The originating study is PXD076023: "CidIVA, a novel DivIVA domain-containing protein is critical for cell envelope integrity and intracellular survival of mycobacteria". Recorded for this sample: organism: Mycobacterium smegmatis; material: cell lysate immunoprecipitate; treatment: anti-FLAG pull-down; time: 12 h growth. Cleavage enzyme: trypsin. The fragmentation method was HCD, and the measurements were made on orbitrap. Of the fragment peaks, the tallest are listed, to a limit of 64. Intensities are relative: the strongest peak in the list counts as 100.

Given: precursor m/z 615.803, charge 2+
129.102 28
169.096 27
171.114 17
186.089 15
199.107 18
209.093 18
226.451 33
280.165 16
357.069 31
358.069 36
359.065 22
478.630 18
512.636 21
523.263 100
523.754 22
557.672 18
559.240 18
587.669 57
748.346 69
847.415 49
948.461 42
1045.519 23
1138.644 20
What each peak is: 129.102: y1-H2O | 171.114: int. PT-CO | 186.089: b2 | 199.107: int. PT | 523.263: y10²⁺ | 748.346: y7 | 847.415: y8 | 948.461: y9 | 1045.519: y10
Proposed peptide: ANPTVSVQDGDK, good, 90%
Elemental formula: C50H83N15O21
Explained intensity: 50%
Cleavages seen: 4 of 11